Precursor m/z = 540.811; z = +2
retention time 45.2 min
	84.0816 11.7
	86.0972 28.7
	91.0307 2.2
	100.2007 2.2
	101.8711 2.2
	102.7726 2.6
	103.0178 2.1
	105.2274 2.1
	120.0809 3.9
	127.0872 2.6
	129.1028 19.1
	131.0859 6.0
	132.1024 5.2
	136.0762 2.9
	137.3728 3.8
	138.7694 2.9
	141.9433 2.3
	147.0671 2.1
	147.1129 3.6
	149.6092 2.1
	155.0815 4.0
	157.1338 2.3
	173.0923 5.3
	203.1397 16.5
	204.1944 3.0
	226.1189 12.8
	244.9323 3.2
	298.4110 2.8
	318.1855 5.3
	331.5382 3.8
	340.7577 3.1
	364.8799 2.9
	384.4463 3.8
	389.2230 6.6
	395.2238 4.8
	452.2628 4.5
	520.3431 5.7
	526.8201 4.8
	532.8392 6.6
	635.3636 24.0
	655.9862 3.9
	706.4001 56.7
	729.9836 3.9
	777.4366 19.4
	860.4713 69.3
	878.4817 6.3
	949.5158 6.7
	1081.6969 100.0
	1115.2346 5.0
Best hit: APRPAAAAATAL
Assignment confidence: highly likely, 90%
Intensity explained: 50% | Protein: G patch domain-containing protein 8 (GPATCH8, Q9UKJ3) | Protein positions: 1468-1479 | Protein's organism: Homo sapiens
Fragment ions: imm(L/I) 86.0972, y1 132.1024, internal AT-18 155.0815, internal AT 173.0923, y2 203.1397, b7(2+) 318.1855, b9(2+) 389.2230, b7 635.3636, b8 706.4001, b9 777.4366, b10-18 860.4713, b10 878.4817, b11 949.5158

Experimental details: Sample species: Homo sapiens. Recorded for this sample: material: lung tumor tissue; clinical group: non-small cell lung carcinoma; extract: MHC class I immunoprecipitation (W6/32), eluted peptides. The peptides under study were measured in the absence of a protease digestion step. Data were collected on orbitrap.